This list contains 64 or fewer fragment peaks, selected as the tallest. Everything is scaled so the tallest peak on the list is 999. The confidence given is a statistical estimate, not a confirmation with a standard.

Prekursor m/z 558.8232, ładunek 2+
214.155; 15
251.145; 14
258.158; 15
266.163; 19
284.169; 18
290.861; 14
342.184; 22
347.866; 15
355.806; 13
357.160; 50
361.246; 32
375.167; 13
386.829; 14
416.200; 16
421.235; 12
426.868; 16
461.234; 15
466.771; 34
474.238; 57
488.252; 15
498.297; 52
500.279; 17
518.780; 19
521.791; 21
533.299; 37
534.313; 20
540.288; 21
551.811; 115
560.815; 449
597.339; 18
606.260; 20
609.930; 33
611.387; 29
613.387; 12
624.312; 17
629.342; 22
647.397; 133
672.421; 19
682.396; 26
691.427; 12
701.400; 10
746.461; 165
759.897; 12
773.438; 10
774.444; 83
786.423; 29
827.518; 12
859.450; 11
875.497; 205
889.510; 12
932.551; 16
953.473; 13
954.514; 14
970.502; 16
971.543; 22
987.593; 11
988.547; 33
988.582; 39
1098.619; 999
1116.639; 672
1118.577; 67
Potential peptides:
1. QLTYIHK(hib)K (less likely)
2. QLTYIHKK(hib) (less likely)
The site of the modification is ambiguous.
Observed mass: 1115.632 Da
Labelled peaks (best match): 361.246 y2; 498.297 y3; 611.387 y4; 774.444 y5; 875.497 y6; 988.582 y7; 971.543 y7-NH3; 488.252 b4-H2O; 214.155 a2; 1116.639 p

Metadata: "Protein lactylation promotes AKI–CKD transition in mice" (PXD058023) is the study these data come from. The material is from Mus musculus. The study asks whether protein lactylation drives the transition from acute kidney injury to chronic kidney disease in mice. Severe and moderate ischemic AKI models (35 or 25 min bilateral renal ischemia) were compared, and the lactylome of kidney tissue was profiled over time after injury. Kidney tissue ground in liquid nitrogen and lysed in 8 M urea with deacetylase inhibitors (NAM, TSA). Proteins reduced with DTT, alkylated with iodoacetamide and digested with trypsin. Lactyl-lysine peptides enriched, analysed by LC-MS/MS on a timsTOF Pro. Experimental condition: material: kidney. The enzyme used for digestion was trypsin. Recorded on timsTOF Pro. These are deconvoluted peaks, so an ion of higher charge, the precursor included, can appear at its 1+ m/z.